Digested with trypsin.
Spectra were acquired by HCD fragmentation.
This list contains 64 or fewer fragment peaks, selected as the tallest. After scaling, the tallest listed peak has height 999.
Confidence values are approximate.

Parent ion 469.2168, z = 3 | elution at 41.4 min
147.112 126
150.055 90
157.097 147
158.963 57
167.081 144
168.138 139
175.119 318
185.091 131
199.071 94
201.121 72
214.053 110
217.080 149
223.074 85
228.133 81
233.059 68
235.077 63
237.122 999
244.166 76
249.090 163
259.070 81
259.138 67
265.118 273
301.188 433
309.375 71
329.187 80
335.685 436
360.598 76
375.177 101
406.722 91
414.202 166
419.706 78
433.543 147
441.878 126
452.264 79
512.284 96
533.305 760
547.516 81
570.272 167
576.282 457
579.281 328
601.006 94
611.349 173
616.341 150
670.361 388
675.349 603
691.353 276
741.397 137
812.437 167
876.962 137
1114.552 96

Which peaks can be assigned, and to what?
175.119 (y1); 185.091 (b2-CH4SO); 249.090 (b2); 259.138 (y2-NH3); 335.685 (y6 2+); 406.722 (y8 2+); 533.305 (y5); 570.272 (y11-H2O 2+); 579.281 (y11 2+); 670.361 (y6); 741.397 (y7); 812.437 (y8)

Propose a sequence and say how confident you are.
TM(ox)ESEAAHGTVTR, probability 0.99

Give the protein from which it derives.
Isocitrate dehydrogenase [NADP] (B9G79_01070, A0A1Z3N448, Bdellovibrio bacteriovorus), residues 301 to 313; number of other genes with the same peptide: 2.